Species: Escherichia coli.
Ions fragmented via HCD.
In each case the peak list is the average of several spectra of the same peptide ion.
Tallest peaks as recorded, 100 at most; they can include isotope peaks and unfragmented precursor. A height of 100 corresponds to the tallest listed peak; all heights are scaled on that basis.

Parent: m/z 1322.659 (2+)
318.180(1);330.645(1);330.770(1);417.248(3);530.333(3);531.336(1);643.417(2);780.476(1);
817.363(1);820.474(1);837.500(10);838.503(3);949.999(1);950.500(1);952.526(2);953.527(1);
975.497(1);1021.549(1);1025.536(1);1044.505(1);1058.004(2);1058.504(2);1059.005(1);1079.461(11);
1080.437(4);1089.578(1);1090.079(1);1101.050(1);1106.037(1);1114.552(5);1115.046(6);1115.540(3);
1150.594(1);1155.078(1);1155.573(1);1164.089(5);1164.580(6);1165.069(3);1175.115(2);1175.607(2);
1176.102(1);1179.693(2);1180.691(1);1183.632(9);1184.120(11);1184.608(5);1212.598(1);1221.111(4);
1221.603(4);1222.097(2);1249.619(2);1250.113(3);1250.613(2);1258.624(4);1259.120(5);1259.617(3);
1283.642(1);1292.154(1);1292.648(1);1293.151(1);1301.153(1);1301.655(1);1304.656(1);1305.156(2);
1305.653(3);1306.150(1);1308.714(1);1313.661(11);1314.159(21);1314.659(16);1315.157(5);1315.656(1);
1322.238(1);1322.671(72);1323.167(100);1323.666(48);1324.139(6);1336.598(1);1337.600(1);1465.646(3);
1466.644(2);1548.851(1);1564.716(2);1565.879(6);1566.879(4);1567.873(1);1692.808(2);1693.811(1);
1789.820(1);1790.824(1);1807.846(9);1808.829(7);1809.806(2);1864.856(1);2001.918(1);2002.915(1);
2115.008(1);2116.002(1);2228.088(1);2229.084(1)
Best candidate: YDSTHGRFDGTVEVKDGHLIVNGK 0.99
Modifications: none
Formula: C115H178N34O38
Protein: Glyceraldehyde-3-phosphate dehydrogenase A (gapA, P0A9B2)
Location: 47-70
What each peak is: 318.180 y3; 417.248 y4; 530.333 y5; 643.417 y6; 780.476 y7; 837.500 y8; 952.526 y9; 1179.693 y11; 1565.879 y15; 1089.578 y20 2+; 1183.632 y22 2+; 817.363 b7; 1079.461 b9; 1336.598 b12; 1465.646 b13; 1564.716 b14; 1692.808 b15; 1807.846 b16; 1864.856 b17; 2001.918 b18; 2115.008 b19; 1058.004 b19 2+; 2228.088 b20; 1114.552 b20 2+; 1164.089 b21 2+; 1221.111 b22 2+; 1249.619 b23 2+; 820.474 y8-NH3; 1548.851 y15-NH3; 1175.115 y22-NH3 2+; 1789.820 b16-H2O; 1106.037 b20-NH3 2+; 1155.078 b21-H2O 2+; 1212.598 b22-NH3 2+; 1313.661 precursor-H2O 2+; 1314.159 precursor-NH3 2+; 1322.671 precursor 2+; 531.336 y5 isotope; 838.503 y8 isotope; 953.527 y9 isotope; 1058.504 b19 2+ isotope; 1059.005 b19 2+ 2nd isotope; 1090.079 y20 2+ isotope; 1115.046 b20 2+ isotope; 1115.540 b20 2+ 2nd isotope; 1155.573 b21-H2O 2+ isotope; 1164.580 b21 2+ isotope; 1165.069 b21 2+ 2nd isotope; 1175.607 y22-NH3 2+ isotope; 1176.102 y22-NH3 2+ 2nd isotope; 1180.691 y11 isotope; 1184.120 y22 2+ isotope; 1184.608 y22 2+ 2nd isotope; 1221.603 b22 2+ isotope; 1222.097 b22 2+ 2nd isotope; 1250.113 b23 2+ isotope; 1250.613 b23 2+ 2nd isotope; 1314.659 precursor-NH3 2+ isotope; 1315.157 precursor-NH3 2+ 2nd isotope; 1315.656 precursor-NH3 2+ 3rd isotope; 1323.167 precursor 2+ isotope; 1323.666 precursor 2+ 2nd isotope; 1337.600 b12 isotope; 1466.644 b13 isotope; 1566.879 y15 isotope; 1567.873 y15 2nd isotope; 1693.811 b15 isotope; 1790.824 b16-H2O isotope; 1808.829 b16 isotope; 1809.806 b16 2nd isotope; 2002.915 b18 isotope; 2116.002 b19 isotope; 2229.084 b20 isotope